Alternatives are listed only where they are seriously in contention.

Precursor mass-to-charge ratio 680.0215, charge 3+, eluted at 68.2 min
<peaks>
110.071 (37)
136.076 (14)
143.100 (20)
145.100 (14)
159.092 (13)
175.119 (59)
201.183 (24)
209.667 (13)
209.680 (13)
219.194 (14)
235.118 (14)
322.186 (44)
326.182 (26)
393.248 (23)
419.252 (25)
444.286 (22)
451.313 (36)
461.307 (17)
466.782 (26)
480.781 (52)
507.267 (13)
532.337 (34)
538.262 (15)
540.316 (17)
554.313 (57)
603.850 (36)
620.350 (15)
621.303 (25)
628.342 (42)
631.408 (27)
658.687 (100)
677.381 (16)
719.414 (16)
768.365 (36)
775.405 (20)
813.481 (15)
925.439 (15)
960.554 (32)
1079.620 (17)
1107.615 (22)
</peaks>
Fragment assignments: {"y1": 175.119, "y2": 322.186, "y4": 538.262, "b1": 461.307, "b5": 813.481, "b6": 960.554, "b6^2+": 480.781, "b7": 1107.615, "b7^2+": 554.313, "b8^2+": 603.850, "b9^2+": 677.381, "y6-64": 768.365, "a7": 1079.620, "p-64^3+": 658.687}
Candidates, best first:
1. (itraq8)-RPPSAFFVFM(ox)SEFR (60%)
2. (itraq8)-RPPSAFFVFM(ox)DTFR (40%)

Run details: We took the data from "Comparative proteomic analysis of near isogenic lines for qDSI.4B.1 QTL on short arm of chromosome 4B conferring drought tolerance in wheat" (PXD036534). Material from Triticum aestivum was analysed. Recorded for this sample: strain: near-isogenic line pair qDSI.4B.1-8; material: flag leaf; time: 7 days after anthesis; fraction: 8. Protein cleavage by trypsin. Source instrument: Q Exactive HF.